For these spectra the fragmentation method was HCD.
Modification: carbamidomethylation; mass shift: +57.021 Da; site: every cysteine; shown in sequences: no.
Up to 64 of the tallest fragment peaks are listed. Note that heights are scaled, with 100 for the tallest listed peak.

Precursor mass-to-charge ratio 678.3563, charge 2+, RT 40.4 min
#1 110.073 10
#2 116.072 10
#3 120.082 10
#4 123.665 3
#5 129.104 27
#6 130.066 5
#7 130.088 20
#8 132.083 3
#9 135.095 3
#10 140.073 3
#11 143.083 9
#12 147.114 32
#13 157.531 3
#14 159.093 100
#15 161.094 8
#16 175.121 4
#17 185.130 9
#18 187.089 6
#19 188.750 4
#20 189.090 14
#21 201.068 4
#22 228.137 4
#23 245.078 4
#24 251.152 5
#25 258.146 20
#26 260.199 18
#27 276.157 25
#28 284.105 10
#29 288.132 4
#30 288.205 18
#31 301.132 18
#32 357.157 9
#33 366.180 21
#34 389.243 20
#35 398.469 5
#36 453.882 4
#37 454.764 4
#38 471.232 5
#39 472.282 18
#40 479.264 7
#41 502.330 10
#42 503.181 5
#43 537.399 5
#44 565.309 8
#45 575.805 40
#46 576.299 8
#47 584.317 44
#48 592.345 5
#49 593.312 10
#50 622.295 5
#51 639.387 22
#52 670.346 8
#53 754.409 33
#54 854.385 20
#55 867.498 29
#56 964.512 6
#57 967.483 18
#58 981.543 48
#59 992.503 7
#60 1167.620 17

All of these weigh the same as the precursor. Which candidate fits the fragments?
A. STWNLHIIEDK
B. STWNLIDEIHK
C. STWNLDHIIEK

It is C, STWNLDHIIEK.

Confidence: secure
Identified fragments:
| m/z | ion |
|---|---|
| 147.114 | y1 |
| 276.157 | y2 |
| 389.243 | y3 |
| 502.330 | y4 |
| 639.387 | y5 |
| 754.409 | y6 |
| 867.498 | y7 |
| 981.543 | y8 |
| 1167.620 | y9 |
| 584.317 | y9^2+ |
| 189.090 | b2 |
| 854.385 | b7 |
| 967.483 | b8 |
| 129.104 | y1-H2O |
| 130.088 | y1-NH3 |
| 258.146 | y2-H2O |
| 964.512 | y8-NH3 |
| 575.805 | y9-NH3^2+ |
| 357.157 | b3-H2O |
| 161.094 | a2 |
| 228.137 | int(NL) |
| 251.152 | int(HI) |
| 301.132 | int(WN) |
| 366.180 | int(LDH) |
| 479.264 | int(LDHI) |
| 110.073 | imm(H) |
| 159.093 | imm(W) |